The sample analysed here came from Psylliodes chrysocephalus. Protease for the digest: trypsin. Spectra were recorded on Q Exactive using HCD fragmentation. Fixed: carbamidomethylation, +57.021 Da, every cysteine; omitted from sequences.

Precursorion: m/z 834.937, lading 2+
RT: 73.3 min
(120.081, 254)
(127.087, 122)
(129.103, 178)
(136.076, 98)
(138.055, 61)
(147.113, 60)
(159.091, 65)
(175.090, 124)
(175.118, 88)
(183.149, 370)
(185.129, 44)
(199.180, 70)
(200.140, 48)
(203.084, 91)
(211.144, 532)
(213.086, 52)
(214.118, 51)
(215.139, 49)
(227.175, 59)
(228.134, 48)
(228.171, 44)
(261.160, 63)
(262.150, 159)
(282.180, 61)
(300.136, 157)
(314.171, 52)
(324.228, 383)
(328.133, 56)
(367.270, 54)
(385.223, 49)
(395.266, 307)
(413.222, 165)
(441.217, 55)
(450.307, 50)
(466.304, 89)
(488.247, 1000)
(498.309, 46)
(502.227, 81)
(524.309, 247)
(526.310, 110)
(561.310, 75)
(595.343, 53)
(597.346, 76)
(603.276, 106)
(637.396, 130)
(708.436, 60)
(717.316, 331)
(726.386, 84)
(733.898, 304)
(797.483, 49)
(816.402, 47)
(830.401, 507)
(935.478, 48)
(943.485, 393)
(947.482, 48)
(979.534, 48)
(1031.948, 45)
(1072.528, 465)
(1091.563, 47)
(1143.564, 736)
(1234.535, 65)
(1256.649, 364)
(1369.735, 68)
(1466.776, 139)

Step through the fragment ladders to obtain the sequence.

For the precursor at m/z 834.937 in charge state 2+, the neutral mass is 1667.859 Da.

y series, read from the C-terminus, starting from water plus a proton (19.018):
y1 175.118: +156.100 = R
y2 262.150: +87.032 = S
y4 488.247: +226.097 = a gap consistent with E + P
y5 603.276: +115.029 = D
y6 717.316: +114.040 = N
y7 830.401: +113.085 = L/I
y8 943.485: +113.084 = L/I
y9 1072.528: +129.043 = E
y10 1143.564: +71.036 = A
y11 1256.649: +113.085 = L/I
y12 1369.735: +113.086 = L/I
y13 1466.776: +97.041 = P
Gap from the last y ion to MH+: 202.09 = a gap consistent with A + M, or T + T

b series | from N-terminus | start H+ (1.007):
b2 203.084: +202.077 = a gap consistent with A + M, or D + S, or T + T
b3 300.136: +97.052 = P
b4 413.222: +113.086 = L/I
b5 526.310: +113.088 = L/I
b6 597.346: +71.036 = A
b7 726.386: +129.040 = E

These steps get as far as {202.077}PLLAELLND{226.097}SR, leaving the gaps open. Read L as L or I.

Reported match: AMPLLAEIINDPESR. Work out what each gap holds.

202.077: AM, 202.078 by calculation
226.097: PE, 226.095 by calculation
Peptide mass: 1667.855 Da (calculated).

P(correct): 99%
Peak identities:
- a2, 175.090
- y1, 175.118
- int(PL-CO), 183.149
- int(LA), 185.129
- int(LL-CO), 199.180
- int(IN-CO), 200.140
- b2, 203.084
- int(PL), 211.144
- int(DP), 213.086
- int(LL), 227.175
- int(IN), 228.134
- y2, 262.150
- b3, 300.136
- int(LAE), 314.171
- int(PLL), 324.228
- int(PLLA), 395.266
- b4, 413.222
- y4, 488.247
- a5, 498.309
- int(PLLAE), 524.309
- b5, 526.310
- b6, 597.346
- y5, 603.276
- int(PLLAEI), 637.396
- y6, 717.316
- b7, 726.386
- y13^2, 733.898
- y7, 830.401
- y8, 943.485
- y9, 1072.528
- y10, 1143.564
- y11, 1256.649
- y12, 1369.735
- y13, 1466.776